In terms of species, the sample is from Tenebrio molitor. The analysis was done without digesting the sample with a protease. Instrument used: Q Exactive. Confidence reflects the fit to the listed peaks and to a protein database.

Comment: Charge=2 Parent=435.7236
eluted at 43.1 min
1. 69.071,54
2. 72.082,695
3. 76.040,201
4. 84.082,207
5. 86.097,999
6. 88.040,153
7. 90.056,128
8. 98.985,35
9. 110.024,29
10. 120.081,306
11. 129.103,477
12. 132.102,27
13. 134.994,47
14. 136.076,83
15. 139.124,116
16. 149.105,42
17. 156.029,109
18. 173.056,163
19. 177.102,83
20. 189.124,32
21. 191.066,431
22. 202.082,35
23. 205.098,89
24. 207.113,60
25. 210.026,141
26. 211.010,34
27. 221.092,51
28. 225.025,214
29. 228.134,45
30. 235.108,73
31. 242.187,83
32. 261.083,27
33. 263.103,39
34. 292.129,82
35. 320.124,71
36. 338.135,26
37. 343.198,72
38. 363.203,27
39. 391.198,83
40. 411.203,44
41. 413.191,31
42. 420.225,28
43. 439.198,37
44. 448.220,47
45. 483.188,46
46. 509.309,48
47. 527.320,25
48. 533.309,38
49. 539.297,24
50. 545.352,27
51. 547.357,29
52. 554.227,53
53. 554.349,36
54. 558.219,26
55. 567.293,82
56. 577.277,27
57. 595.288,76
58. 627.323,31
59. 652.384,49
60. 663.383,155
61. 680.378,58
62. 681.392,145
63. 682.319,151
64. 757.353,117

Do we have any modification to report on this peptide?
No.

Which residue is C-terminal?
Glycine, i.e. G.

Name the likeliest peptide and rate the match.
IKAYGFDG (almost certain)

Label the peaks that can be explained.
[(76.040, "y1"), (84.082, "K-NH3 immonium"), (86.097, "L/I immonium"), (88.040, "D immonium"), (120.081, "F immonium"), (136.076, "Y immonium"), (173.056, "y2-H2O"), (191.066, "y2"), (242.187, "b2"), (292.129, "int(AYG)"), (320.124, "y3-H2O"), (338.135, "y3"), (363.203, "int(KAY)"), (420.225, "int(KAYG)"), (439.198, "int(AYGF)"), (483.188, "int(YGFD)"), (533.309, "b5"), (558.219, "y5"), (652.384, "a6"), (680.378, "b6"), (757.353, "y7")]

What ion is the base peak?
The ion L/I immonium accounts for m/z 86.097: the immonium ion of leucine or isoleucine.

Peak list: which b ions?
b2, b5 and b6.

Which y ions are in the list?
y1, y2, y3, y5 and y7.